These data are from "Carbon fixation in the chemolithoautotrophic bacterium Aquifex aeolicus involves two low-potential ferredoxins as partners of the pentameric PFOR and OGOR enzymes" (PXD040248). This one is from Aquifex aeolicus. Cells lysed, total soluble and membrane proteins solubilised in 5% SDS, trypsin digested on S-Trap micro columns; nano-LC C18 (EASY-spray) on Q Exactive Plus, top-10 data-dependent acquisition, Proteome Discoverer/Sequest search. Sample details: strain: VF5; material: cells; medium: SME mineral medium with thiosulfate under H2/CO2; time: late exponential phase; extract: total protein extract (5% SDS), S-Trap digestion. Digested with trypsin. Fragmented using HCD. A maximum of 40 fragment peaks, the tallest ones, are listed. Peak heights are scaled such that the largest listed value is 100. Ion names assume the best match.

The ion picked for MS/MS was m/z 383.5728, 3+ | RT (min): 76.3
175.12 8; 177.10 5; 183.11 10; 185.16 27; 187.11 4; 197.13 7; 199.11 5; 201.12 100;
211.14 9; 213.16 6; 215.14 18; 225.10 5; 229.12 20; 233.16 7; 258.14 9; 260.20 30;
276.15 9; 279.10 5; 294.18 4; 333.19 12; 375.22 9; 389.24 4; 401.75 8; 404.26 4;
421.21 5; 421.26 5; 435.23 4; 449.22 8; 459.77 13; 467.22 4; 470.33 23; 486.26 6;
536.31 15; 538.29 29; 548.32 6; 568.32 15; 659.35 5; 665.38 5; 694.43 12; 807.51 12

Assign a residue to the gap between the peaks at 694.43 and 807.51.
Gap: 113.08 | Match: leucine or isoleucine (L/I) | Residue mass: 113.08

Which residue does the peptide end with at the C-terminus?
Lysine, i.e. K.

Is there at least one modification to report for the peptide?
No, nothing to report.

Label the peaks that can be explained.
260.20 y2; 185.16 a2; 470.33 y4; 459.77 y8-H2O^2; 807.51 y7; 694.43 y6; 213.16 b2; 404.26 y7^2; 435.23 int(LSHP); 467.22 int(ELSH)

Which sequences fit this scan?
IVELSHPLIK
Confidence: confident

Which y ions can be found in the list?
y2, y4, y6 and y7.

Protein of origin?
Uracil phosphoribosyltransferase (upp, O67914), residues 2 to 11.

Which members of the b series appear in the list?
b2.

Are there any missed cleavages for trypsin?
None present.